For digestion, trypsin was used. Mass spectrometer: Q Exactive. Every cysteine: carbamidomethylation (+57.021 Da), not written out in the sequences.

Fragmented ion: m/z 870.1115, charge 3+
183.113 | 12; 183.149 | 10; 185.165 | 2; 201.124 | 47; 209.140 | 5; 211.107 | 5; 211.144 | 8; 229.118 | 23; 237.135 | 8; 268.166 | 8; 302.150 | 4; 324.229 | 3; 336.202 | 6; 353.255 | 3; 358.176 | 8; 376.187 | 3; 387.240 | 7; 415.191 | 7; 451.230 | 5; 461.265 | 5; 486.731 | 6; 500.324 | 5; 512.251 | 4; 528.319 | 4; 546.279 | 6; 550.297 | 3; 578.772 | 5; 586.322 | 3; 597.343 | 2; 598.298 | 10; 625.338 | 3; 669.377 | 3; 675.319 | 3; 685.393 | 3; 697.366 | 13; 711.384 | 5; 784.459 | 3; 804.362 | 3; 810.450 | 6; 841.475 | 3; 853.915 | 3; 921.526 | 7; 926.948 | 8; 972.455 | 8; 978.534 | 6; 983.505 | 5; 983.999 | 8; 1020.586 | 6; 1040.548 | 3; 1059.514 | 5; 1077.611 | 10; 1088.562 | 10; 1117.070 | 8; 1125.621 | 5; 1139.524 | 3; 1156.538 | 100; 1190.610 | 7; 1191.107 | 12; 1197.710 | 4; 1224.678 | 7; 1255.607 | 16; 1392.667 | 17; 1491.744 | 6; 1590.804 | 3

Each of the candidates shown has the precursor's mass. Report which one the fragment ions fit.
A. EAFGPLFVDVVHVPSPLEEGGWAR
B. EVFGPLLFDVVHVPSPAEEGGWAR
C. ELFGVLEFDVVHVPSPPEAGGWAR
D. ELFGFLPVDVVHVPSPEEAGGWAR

Best fit: B
Matched b and y ions per candidate: 3 for A, 17 for B, 1 for C and 9 for D.

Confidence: 0.99
Ion assignments:
mz,ion
183.149,int. PL-CO
201.124,a2
209.140,int. VH-CO
211.107,b2-H2O
211.144,int. PL
229.118,b2
237.135,int. VH
268.166,int. GPL
302.150,int. FGP
324.229,int. PLL
336.202,int. VVH
358.176,b3-H2O
376.187,b3
451.230,int. DVVH
486.731,y9²⁺
512.251,b5-H2O
546.279,y5
578.772,y11²⁺
586.322,int. PLLFD
625.338,b6-H2O
675.319,y6
685.393,int. PLLFDV
804.362,y7
926.948,y17²⁺
972.455,y9
1088.562,y20²⁺
1117.070,y21²⁺
1156.538,y11
1190.610,y22²⁺
1191.107,y22²⁺+i
1255.607,y12
1392.667,y13
1491.744,y14
1590.804,y15